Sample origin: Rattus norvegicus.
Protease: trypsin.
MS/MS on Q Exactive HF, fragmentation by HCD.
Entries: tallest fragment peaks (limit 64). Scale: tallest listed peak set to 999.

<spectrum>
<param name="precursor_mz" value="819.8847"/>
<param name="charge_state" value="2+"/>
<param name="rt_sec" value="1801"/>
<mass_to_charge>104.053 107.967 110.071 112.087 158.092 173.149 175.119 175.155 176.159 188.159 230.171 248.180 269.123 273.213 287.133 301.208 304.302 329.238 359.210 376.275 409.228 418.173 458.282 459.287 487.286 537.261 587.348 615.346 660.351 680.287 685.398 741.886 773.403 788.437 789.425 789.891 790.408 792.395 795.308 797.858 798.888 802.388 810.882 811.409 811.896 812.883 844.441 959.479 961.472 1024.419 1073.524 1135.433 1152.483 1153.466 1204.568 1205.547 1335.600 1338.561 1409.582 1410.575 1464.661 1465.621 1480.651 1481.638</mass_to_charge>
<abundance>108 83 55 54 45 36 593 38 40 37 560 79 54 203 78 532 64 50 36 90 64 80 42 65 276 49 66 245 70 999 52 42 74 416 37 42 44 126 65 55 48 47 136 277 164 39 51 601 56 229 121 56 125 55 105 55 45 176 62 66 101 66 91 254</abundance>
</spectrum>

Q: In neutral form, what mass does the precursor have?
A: 1637.755 Da. Working: subtract the proton mass 1.00728 from the m/z, then multiply by 2.

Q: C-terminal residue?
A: The residue is arginine (R).

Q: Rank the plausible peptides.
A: [+229.1629]-AWQGTADGGMMER
Estimated probability: 99%

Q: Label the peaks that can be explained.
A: 175.119 y1, 680.287 y6, 795.308 y7, 1024.419 y10, 1152.483 y11, 1338.561 y12, 301.208 b1, 487.286 b2, 615.346 b3, 773.403 b5, 844.441 b6, 959.479 b7, 1073.524 b9, 1204.568 b10, 1335.600 b11, 1464.661 b12, 158.092 y1-NH3, 287.133 y2-NH3, 418.173 y3-NH3, 273.213 a1, 459.287 a2, 587.348 a3, 810.882 p-H2O++, 104.053 immonium M, 112.087 immonium R-NH3, 230.171 intact tag

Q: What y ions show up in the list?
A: y1, y6, y7, y10, y11 and y12.

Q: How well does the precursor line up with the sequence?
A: theoretical_mz=819.8819; error=+3.4 ppm.